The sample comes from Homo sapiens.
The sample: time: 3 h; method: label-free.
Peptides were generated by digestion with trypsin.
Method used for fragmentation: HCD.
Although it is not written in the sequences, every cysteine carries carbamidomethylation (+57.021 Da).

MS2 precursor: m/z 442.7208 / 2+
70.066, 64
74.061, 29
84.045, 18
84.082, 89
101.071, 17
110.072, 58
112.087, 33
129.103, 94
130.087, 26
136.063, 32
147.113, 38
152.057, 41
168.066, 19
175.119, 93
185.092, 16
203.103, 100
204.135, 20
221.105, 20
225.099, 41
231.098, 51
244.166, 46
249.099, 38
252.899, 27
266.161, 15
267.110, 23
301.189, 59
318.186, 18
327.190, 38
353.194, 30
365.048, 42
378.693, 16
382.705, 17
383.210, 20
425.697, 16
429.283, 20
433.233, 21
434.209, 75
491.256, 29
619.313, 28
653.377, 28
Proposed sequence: RSEEAHR
How sure: 0.85
Other possibilities: none in contention
Chemical formula: C34H57N15O13 | Theoretical neutral mass: 883.4260 Da | Bonds covered: 2 of 6 | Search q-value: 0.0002 | Protein: Thioredoxin-related transmembrane protein 4 (TMX4, Q9H1E5) | Species: Homo sapiens | Order taken from the database: R1-E4, A5-H6
Interpreted peaks:
70.066, 64 (none)
74.061, 29 (none)
84.045, 18 (immonium E-H2O)
84.082, 89 (none)
101.071, 17 (none)
110.072, 58 (immonium H)
112.087, 33 (immonium R-NH3)
129.103, 94 (none)
130.087, 26 (none)
136.063, 32 (none)
147.113, 38 (none)
152.057, 41 (none)
168.066, 19 (none)
175.119, 93 (y(1))
185.092, 16 (none)
203.103, 100 (none)
204.135, 20 (none)
221.105, 20 (none)
225.099, 41 (none)
231.098, 51 (none)
244.166, 46 (none)
249.099, 38 (none)
252.899, 27 (none)
266.161, 15 (none)
267.110, 23 (none)
301.189, 59 (none)
318.186, 18 (none)
327.190, 38 (none)
353.194, 30 (none)
365.048, 42 (none)
378.693, 16 (none)
382.705, 17 (none)
383.210, 20 (y(3))
425.697, 16 (none)
429.283, 20 (none)
433.233, 21 (none)
434.209, 75 (precursor-NH3²⁺)
491.256, 29 (none)
619.313, 28 (none)
653.377, 28 (none)